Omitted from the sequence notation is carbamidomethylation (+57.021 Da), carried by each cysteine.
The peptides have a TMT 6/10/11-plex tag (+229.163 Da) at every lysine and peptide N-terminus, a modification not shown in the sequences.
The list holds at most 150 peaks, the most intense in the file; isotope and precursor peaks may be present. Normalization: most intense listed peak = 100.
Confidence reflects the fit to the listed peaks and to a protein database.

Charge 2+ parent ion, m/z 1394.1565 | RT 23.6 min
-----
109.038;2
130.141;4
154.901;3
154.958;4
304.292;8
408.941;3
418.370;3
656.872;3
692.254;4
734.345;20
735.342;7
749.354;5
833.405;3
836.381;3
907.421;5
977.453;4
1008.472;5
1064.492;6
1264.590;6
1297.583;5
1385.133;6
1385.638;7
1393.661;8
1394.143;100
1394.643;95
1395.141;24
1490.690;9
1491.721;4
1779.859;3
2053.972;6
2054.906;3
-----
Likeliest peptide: SSSEESATTTSPESISGSVPSSGSSGR, probability 90%
Molecular formula: C107[13C]4H184N31[15N]O51; Calculated mass: 2786.2893 Da; Mass error: +3.3 ppm; Share of listed intensity explained: 88%; Bond coverage: 10 of 26; Measured neutral mass: 2786.298 Da; Stretches of unproven order: S1-E5, T9-S11, P12-E13, S14-I15, G17-S18, P20-R27
Fragment assignments: {"734.345": "y8", "833.405": "y9", "977.453": "y11", "1064.492": "y12", "1264.590": "y14", "1490.690": "y16", "1779.859": "y19", "749.354": "b5", "836.381": "b6", "907.421": "b7", "1008.472": "b8", "1297.583": "b11", "2053.972": "b19", "1385.133": "p-H2O^2+", "1394.143": "p^2+", "130.141": "reporter", "735.342": "y8 M+1", "1385.638": "p-H2O^2+ M+1", "1394.643": "p^2+ M+1", "1395.141": "p^2+ M+2"}

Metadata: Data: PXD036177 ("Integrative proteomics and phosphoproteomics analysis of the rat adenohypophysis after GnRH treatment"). Sample from Rattus norvegicus. Recorded for this sample: material: adenohypophysis; multiplexed conditions: negative control and GnRH (gonadorelin) treated. The peptides result from digestion with trypsin. Fragmentation: HCD; instrument: Q Exactive HF.